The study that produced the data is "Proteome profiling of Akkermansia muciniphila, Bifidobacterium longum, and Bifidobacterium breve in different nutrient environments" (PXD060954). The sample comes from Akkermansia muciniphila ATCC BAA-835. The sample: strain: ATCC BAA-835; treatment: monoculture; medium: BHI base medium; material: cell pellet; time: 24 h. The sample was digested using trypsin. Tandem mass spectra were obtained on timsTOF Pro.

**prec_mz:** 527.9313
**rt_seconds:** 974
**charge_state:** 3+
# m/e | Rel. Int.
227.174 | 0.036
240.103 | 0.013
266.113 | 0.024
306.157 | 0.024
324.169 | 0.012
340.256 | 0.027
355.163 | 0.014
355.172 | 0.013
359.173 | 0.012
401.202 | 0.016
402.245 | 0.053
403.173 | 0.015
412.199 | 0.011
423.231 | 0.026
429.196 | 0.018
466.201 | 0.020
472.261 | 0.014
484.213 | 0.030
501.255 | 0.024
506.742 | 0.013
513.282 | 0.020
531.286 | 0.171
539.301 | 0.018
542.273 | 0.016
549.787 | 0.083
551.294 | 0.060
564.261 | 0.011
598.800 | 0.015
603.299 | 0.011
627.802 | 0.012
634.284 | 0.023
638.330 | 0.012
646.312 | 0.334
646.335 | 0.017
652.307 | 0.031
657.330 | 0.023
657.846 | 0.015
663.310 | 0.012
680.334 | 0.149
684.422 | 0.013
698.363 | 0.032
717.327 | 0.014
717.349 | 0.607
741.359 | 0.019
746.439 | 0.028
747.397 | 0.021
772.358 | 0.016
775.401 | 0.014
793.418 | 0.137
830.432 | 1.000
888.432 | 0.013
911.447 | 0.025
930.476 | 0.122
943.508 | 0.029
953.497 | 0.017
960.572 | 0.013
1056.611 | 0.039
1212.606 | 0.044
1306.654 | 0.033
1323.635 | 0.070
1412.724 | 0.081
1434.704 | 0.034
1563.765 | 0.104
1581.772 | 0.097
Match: no reliable match
Measured neutral mass: 1580.772 Da